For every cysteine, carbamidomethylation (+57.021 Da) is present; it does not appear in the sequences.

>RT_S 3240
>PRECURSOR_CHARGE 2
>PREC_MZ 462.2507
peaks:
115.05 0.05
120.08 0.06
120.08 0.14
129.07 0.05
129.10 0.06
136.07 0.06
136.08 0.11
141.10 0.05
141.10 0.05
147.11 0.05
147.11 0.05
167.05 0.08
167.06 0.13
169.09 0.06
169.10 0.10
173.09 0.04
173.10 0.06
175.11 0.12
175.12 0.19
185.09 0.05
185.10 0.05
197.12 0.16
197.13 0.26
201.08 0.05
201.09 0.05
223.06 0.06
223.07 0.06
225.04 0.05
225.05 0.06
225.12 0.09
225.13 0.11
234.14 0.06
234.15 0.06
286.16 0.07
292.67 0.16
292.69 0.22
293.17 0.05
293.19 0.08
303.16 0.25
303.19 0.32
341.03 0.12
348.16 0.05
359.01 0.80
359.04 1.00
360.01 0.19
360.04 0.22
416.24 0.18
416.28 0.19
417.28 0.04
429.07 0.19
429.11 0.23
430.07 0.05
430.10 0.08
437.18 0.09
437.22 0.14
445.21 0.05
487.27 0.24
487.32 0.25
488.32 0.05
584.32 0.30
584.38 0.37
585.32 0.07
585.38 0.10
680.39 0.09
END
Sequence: [Gln->pyro-Glu]-QIDPAIQR, probability 0.98
Modified residues: cyclisation to pyroglutamate on the N-terminus
Matched intensity: 26%
Cleavages seen: 6 of 7
Neutral mass: 922.487 Da
Residues whose order the peaks leave open: Q1-I2
Matched peaks:
y1+	175.12
y2+	303.19
y3+	416.28
y4+	487.32
y5+	584.38
y5++	292.69
b2+	225.13
b4+	437.22
y2-NH3+	286.16
a2+	197.13
y3+ iso1	417.28
y4+ iso1	488.32
y5+ iso1	585.32

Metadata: Enzyme used for proteolysis: trypsin. The data come from Orbitrap Fusion Lumos. Low-resolution MS/MS; allow 0.5 m/z on fragment masses.